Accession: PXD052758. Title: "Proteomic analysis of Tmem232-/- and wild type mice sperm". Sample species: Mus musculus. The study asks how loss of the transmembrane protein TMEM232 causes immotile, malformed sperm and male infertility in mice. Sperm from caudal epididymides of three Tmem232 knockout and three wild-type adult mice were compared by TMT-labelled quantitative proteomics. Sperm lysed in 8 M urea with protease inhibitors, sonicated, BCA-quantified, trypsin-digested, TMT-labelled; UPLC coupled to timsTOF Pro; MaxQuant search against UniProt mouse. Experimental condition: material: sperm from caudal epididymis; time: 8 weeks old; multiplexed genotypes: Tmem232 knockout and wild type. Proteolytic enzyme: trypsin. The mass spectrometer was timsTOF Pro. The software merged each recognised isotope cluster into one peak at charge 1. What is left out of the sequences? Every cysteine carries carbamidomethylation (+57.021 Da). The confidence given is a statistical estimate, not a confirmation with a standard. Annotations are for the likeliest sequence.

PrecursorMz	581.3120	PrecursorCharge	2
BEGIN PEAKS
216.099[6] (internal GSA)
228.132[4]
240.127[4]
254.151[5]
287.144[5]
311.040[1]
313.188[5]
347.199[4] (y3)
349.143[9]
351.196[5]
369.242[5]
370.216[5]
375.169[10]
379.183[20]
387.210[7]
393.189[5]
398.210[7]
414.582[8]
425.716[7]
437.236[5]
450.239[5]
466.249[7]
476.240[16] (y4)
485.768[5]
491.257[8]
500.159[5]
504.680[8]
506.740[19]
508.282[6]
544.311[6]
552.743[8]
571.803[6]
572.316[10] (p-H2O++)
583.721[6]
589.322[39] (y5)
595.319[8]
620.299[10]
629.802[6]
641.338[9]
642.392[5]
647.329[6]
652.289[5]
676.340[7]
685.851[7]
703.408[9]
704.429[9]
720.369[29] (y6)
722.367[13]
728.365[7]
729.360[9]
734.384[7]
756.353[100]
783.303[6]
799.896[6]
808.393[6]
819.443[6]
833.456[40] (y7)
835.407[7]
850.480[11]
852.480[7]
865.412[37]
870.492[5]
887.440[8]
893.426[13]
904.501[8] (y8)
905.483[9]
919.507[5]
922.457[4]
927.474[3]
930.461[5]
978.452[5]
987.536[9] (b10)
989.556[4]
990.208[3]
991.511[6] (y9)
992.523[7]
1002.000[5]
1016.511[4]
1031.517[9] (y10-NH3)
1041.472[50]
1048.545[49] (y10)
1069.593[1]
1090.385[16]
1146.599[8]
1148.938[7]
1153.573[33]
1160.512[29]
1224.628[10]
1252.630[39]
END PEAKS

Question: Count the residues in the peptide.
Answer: Peptide length = 11 residues.

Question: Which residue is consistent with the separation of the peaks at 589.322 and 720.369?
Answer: Gap of 131.047 observed, consistent with residue mass 131.040 for methionine (M).

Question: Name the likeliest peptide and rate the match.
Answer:
- IGSALMIETAR [0.99]

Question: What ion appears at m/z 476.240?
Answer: At m/z 476.240: y4, corresponding to the last 4 residues (ETAR), charge 1+.

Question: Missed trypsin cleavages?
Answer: None were missed.

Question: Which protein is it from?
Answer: Calcium-independent phospholipase A2-gamma (Pnpla8, Q8K1N1), residues 539 to 549.

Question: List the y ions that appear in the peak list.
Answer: y3, y4, y5, y6, y7, y8, y9 and y10.